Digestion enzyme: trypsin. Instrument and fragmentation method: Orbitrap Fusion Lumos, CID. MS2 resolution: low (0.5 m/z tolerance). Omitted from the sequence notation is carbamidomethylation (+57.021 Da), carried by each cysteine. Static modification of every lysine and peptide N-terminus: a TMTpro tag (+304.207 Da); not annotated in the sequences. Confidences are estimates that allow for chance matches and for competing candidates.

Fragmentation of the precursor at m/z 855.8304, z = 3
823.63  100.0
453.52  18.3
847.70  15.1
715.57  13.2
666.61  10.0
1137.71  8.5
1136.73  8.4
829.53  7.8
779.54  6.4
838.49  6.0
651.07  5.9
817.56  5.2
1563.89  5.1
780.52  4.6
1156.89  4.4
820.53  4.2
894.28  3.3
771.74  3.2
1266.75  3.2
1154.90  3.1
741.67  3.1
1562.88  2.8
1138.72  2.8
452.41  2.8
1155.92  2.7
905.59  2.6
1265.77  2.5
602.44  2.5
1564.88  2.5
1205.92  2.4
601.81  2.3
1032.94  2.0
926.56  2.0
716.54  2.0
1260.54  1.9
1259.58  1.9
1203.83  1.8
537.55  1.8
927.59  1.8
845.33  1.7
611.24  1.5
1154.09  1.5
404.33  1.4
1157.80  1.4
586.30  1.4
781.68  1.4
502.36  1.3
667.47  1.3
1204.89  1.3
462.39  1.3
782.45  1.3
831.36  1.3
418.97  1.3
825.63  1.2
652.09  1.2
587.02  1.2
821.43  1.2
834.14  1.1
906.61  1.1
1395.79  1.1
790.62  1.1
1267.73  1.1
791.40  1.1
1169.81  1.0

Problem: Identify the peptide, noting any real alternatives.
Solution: VKS(+79.97)PAEEPLFPAPLLLR, probability 98%

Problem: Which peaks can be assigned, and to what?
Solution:
y7: 779.54
y8: 926.56
y10: 1136.73
y11: 1265.77
y14: 1562.88
b6++: 651.07
b9++: 820.53
y16-H3PO4++: 1032.94
b3-H3PO4: 905.59
b3-H3PO4++: 453.52
b6-H3PO4++: 601.81
b7-H3PO4++: 666.61
b9-H3PO4++: 771.74
p-H3PO4+++: 823.63
b3-H3PO4 M+1: 906.61

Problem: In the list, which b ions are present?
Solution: b6 and b9.